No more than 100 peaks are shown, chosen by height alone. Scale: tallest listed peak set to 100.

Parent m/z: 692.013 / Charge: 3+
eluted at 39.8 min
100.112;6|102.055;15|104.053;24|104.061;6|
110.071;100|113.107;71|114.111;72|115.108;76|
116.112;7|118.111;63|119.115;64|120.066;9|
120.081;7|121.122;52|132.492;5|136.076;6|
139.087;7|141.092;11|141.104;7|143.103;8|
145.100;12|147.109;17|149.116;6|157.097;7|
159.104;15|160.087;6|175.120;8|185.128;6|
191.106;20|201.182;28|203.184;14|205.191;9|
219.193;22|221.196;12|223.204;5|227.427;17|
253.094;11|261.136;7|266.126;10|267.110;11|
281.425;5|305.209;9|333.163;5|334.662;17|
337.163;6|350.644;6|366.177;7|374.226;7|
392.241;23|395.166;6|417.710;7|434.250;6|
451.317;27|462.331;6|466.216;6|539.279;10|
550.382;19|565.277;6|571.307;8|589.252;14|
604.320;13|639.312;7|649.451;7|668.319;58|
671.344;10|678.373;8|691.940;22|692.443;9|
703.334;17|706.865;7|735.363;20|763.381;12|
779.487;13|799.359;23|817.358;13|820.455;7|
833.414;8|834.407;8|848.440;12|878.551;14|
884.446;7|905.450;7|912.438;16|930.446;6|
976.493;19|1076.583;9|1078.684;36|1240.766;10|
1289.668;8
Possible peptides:
- [iTRAQ8plex]-SM[Oxidation]EMLVEHQAHDILT | 95%
Mods: an iTRAQ 8-plex tag on the N-terminus and oxidation on M2
Monoisotopic mass: 2073.0178 Da
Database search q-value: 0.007
Neutral mass: 2073.017 Da
Assigned peaks: 392.24 [b1] | 539.28 [b2] | 668.32 [b3] | 799.36 [b4] | 912.44 [b5] | 639.31 [b8^2] | 703.33 [b9^2] | 102.06 [y1-18] | 604.32 [b3-64] | 735.36 [b4-64] | 848.44 [b5-64] | 884.45 [a5] | 366.18 [VEH internal] | 395.17 [EHQ internal] | 104.05 [imm M] | 110.07 [imm H] | 305.21 [whole tag] | 113.11 [reporter] | 114.11 [reporter] | 115.11 [reporter] | 116.11 [reporter] | 118.11 [reporter] | 119.12 [reporter] | 121.12 [reporter]

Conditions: Source organism: Capra hircus. Recorded for this sample: strain: Anhui white goat; material: ovary; itraq mix: prepubertal and pubertal ovaries. Cleaved with trypsin. Acquisition instrument: Q Exactive HF.